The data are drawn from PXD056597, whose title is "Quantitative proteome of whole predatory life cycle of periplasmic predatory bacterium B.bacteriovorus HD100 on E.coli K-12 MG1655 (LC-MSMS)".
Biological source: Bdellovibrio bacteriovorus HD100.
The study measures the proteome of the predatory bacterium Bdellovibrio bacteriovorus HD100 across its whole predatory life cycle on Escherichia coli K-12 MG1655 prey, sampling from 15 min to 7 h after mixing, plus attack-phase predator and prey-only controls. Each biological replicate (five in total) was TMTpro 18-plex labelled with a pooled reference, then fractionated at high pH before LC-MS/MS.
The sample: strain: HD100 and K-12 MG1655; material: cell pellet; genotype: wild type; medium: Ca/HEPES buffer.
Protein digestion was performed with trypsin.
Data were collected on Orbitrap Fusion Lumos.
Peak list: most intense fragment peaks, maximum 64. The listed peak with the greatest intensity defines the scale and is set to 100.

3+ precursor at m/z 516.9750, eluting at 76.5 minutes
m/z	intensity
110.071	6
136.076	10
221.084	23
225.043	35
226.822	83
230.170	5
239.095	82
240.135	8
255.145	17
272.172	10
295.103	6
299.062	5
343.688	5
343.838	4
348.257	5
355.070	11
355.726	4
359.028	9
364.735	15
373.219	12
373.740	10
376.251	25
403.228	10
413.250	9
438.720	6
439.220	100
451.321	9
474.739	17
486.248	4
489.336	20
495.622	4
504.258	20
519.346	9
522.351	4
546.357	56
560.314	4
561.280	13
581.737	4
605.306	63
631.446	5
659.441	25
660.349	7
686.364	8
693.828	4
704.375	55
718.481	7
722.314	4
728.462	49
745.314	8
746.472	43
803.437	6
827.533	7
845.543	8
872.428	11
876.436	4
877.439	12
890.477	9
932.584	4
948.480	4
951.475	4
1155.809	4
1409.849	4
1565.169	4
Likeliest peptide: (tmtpro)-AIGLSVVTMTPR [firm]
Monoisotopic mass: 1547.9030 Da
Precursor mass error: +0.1 ppm
Backbone bonds with an ion: 10 of 11
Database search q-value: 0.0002
Protein's organism: Bdellovibrio bacteriovorus
Measured neutral mass: 1547.903 Da
Residues the ladder does not order: P11-R12
Matched peaks: 272.172 (y(2)) | 373.219 (y(3)) | 504.258 (y(4)) | 605.306 (y(5)) | 704.375 (y(6)) | 803.437 (y(7)) | 890.477 (y(8)) | 376.251 (b(1)) | 489.336 (b(2)) | 546.357 (b(3)) | 659.441 (b(4)) | 746.472 (b(5)) | 845.543 (b(6)) | 255.145 (y(2)-NH3) | 486.248 (y(4)-H2O) | 686.364 (y(6)-H2O) | 343.688 (y(6)-H2O++) | 728.462 (b(5)-H2O) | 827.533 (b(6)-H2O) | 348.257 (a(1)) | 631.446 (a(4)) | 718.481 (a(5))